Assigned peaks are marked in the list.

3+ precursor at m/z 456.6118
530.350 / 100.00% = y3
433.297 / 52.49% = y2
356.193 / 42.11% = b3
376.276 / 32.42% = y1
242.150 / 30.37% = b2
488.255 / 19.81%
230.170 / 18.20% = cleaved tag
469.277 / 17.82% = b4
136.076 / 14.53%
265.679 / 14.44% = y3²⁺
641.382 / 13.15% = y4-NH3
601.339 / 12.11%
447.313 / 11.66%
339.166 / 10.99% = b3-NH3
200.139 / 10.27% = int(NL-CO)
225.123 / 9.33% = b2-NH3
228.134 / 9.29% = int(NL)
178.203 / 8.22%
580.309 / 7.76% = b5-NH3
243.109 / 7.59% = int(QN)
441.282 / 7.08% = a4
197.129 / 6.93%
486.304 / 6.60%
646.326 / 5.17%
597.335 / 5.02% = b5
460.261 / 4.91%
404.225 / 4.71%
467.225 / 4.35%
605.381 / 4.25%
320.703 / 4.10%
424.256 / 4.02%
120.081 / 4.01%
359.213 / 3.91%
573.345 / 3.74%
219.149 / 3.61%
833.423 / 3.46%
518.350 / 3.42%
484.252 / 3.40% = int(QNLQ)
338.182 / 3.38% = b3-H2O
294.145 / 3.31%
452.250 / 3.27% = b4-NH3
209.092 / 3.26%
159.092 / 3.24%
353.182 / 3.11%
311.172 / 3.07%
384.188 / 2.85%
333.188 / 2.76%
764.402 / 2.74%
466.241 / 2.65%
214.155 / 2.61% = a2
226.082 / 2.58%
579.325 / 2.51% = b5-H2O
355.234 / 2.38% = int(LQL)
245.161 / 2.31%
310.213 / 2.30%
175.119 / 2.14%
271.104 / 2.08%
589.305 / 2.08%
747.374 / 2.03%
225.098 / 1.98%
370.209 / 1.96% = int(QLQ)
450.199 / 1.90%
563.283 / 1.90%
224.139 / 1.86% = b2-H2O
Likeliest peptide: LQNLQLQPGK[TMT6plex]
Reliability: confident
Modified residues: a TMT 6/10/11-plex tag on K10; Chemical formula: C58[13C]4H107N16[15N]O17; Calculated mass: 1366.8135 Da; Error: +0.0 ppm; Bond coverage: 7 of 9; Protein match: Sterol carrier protein 2 (Scp2, P32020); Species: Mus musculus

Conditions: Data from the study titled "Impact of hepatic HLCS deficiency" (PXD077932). The origin of the sample is Mus musculus. Conditions of this sample: run type: fraction series; material: liver; genotype: Hlcs floxed; time: 24 h fasted; tmt mix: eGFP-injected control and iCre-injected Hlcs liver knockout; fraction: 14. The proteins underwent trypsin digestion. Which instrument and fragmentation? Orbitrap Fusion Lumos and HCD.